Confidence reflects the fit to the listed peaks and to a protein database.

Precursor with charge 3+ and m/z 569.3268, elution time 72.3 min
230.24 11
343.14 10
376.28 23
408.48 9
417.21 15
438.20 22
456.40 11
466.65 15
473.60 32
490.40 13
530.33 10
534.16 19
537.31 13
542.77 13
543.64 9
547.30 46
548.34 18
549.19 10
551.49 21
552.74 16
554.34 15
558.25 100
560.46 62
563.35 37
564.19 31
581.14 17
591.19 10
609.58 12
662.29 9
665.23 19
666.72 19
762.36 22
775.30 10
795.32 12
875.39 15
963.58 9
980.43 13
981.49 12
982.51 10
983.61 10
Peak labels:
560.46,b3
563.35,p-H2O^3
473.60,b7^2
376.28,y1
438.20,b6^2
581.14,b10^2
417.21,y7^2
466.65,y8^2
609.58,y11^2 or b11^2
775.30,b5
Possible peptides:
1. [TMT6plex]-C[Carbamidomethyl]VATNVAGSAGLK[TMT6plex] [0.55]

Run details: Sample species: Mus musculus. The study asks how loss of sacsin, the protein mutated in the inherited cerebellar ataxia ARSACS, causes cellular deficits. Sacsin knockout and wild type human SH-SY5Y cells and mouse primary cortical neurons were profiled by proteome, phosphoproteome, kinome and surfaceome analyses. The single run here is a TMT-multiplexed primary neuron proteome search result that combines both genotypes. Proteins were cut into peptides with trypsin. These are CID spectra. Low-resolution MS/MS; allow 0.5 m/z on fragment masses.